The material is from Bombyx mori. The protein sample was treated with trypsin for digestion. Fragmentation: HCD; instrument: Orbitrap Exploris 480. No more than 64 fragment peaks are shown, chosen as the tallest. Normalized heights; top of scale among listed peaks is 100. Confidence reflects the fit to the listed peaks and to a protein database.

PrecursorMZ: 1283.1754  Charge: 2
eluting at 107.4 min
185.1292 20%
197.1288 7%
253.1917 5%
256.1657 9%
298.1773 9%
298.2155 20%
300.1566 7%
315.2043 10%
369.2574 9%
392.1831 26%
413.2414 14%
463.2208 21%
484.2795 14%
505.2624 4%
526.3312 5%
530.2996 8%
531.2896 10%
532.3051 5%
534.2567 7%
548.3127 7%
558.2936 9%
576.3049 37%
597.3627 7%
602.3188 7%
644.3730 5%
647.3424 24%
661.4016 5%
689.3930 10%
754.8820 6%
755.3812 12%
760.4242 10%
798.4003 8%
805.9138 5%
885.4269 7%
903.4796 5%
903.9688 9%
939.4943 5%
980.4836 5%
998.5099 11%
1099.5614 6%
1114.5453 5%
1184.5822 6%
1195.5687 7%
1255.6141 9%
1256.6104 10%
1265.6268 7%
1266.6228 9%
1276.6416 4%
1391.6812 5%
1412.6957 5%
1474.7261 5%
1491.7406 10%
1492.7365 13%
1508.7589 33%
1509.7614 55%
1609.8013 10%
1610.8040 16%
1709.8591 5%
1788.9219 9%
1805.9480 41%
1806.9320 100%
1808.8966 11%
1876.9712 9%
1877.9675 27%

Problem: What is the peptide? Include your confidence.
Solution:
  LALYDIAPVTPGVAADLSHMNTPAK | 99%

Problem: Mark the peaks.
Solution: 1509.7614 [y15 isotope], 1805.9480 [y18], 576.3049 [b5], 1508.7589 [y15], 392.1831 [internal LYD], 463.2208 [internal ALYD], 298.2155 [b3], 185.1292 [b2], 1610.8040 [y16 isotope], 1492.7365 [y15-NH3 isotope], 998.5099 [y9], 1256.6104 [y12 isotope], 1491.7406 [y15-NH3], 760.4242 [b7], 1609.8013 [y16], 689.3930 [b6], 315.2043 [y3], 1255.6141 [y12], 558.2936 [b5-H2O], 298.1773 [y3-NH3], 1876.9712 [y19], 1788.9219 [y18-NH3], 798.4003 [y7], 530.2996 [y5], 548.3127 [a5], 300.1566 [internal DIA], 885.4269 [y8], 754.8820 [y15++], 1184.5822 [y11], 980.4836 [y9-H2O], 903.4796 [y18++]